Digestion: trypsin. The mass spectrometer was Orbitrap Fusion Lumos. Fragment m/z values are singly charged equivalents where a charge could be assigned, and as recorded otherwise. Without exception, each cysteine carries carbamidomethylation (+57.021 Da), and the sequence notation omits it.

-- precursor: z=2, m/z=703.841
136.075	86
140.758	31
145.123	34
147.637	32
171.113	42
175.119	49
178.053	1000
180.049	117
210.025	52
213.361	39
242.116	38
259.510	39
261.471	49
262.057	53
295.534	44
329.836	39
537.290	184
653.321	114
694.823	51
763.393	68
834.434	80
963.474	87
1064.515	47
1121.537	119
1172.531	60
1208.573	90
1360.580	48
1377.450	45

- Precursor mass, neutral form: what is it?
  Result 1405.667 Da; calc: (m/z − 1.00728) × 2.

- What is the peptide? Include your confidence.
  1) TPSGTEASLTASER - high, 99%

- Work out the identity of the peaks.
  y11 = 1121.537, y13²⁺ = 653.321, y12 = 1208.573, y9 = 963.474, y8 = 834.434, y7 = 763.393, parent-H2O²⁺ = 694.823, y1 = 175.119, y10 = 1064.515, a2 = 171.113, internal-PSG = 242.116

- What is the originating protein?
  Metaxin-1 homolog (CG9393, Q9VHB6), residues 257 to 270; it is shared, with other genes numbering 1.

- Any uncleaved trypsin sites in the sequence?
  None were missed.